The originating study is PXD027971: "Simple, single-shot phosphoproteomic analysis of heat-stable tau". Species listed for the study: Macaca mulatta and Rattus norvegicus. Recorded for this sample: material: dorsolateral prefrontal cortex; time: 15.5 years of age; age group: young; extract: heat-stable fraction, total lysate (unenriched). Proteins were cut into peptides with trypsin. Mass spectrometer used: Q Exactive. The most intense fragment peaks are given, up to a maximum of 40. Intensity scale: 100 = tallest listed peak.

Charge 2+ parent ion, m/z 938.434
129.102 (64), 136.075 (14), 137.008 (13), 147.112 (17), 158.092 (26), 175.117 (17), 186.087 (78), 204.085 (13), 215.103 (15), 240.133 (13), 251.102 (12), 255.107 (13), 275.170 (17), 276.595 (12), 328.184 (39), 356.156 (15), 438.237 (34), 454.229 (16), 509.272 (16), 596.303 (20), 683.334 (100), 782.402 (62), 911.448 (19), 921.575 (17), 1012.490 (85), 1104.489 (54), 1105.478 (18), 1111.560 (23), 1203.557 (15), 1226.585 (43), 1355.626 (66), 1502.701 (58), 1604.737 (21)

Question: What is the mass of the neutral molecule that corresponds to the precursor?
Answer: 1874.853 Da, which is the difference m/z − 1.00728 multiplied by 2.

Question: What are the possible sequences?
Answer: NASTFEDVTQ[Deamidated]VSSAYQK (99%)

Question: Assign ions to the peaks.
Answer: y1+ (147.11), y2+ (275.17), y3+ (438.24), y4+ (509.27), y5+ (596.30), y6+ (683.33), y7+ (782.40), y8+ (911.45), y9+ (1012.49), y10+ (1111.56), y11+ (1226.59), y12+ (1355.63), y13+ (1502.70), b2+ (186.09), y1-H2O+ (129.10), b3-H2O+ (255.11), b4-H2O+ (356.16), a2+ (158.09), internal-DV (215.10), imm Y (136.08)

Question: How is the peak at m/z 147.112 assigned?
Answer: Peak at m/z 147.112, assigned y1+: the last residue (K), charge 1+.

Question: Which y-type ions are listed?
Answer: y1, y2, y3, y4, y5, y6, y7, y8, y9, y10, y11, y12 and y13.

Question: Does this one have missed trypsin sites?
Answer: No missed sites.

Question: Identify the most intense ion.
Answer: m/z 683.334 is assigned as y6+, that is, the last 6 residues (SSAYQK), charge 1+.